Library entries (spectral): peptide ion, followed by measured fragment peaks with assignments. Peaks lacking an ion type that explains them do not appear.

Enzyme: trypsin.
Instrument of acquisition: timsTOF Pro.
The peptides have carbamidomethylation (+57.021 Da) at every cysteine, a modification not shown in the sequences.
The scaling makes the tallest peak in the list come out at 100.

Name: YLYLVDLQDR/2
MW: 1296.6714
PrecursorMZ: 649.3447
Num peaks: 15
249.1632 33 a2
273.1218 2 y2-NH3
277.1565 22 b2
418.2039 4 y3
440.2179 19 b3
491.2522 2 internal-YLVD
525.3057 3 a4
531.2865 26 y4
553.3062 4 b4
640.8306 2 parent-NH3²⁺
646.3162 59 y5
745.3820 100 y6
858.4681 65 y7
1021.5339 85 y8
1134.6178 3 y9
Certainty: 99%

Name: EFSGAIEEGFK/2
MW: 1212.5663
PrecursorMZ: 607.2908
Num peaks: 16
249.1260 24 a2
277.1218 8 b2
346.1440 11 b3-H2O
351.2059 20 y3
403.1611 24 b4-H2O
462.2336 11 y4-H2O
474.1974 11 b5-H2O
480.2462 53 y4
591.2782 13 y5-H2O
609.2889 97 y5
704.3609 4 y6-H2O
722.3735 90 y6
793.4120 41 y7
850.4347 49 y8
919.4510 4 y9-H2O
937.4667 100 y9
Certainty: 99%

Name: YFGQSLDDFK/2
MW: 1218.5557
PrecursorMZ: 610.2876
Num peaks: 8
273.1218 8 internal-GQS
283.1465 37 a2
294.1844 10 y2
524.2360 36 y4
637.3147 17 y5
724.3497 17 y6
909.4349 100 y8
1056.5092 6 y9
Certainty: 99%